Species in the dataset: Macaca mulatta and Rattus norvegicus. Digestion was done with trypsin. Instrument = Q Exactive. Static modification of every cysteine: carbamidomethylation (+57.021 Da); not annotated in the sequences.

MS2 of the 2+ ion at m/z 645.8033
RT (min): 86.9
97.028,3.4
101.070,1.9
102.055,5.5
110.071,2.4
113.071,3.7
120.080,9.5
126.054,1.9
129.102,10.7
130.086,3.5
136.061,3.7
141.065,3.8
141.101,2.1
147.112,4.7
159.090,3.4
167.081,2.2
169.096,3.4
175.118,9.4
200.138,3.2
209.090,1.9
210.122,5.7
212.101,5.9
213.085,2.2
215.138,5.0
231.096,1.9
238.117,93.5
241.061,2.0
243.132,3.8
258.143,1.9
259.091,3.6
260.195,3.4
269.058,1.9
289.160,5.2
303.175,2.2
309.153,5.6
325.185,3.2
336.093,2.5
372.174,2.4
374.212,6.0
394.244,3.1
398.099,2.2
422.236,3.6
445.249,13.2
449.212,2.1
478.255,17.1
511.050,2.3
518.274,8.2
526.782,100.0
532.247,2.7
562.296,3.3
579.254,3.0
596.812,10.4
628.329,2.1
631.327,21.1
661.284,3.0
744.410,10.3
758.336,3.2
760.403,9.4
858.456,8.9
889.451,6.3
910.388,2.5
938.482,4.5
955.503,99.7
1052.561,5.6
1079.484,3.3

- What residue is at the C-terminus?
  Arginine [R].

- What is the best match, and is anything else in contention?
  S(+79.97)APPNLWAAQR
Posterior probability: 0.99

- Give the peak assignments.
  immonium Q (101.070), b2-H3PO4 (141.065), internal AP-CO (141.101), immonium W (159.090), internal AP (169.096), y1 (175.118), internal PN (212.101), b3-H3PO4 (238.117), y2 (303.175), internal PPN (309.153), internal PNL (325.185), b3 (336.093), y3 (374.212), internal PPNL (422.236), y4 (445.249), b5-H3PO4 (449.212), y8^2 (478.255), y9-NH3^2 (518.274), y9^2 (526.782), y10^2 (562.296), p-H3PO4^2 (596.812), y5 (631.327), y6 (744.410), y7 (858.456), y8-NH3 (938.482), y8 (955.503), y9 (1052.561)

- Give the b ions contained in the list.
  b3.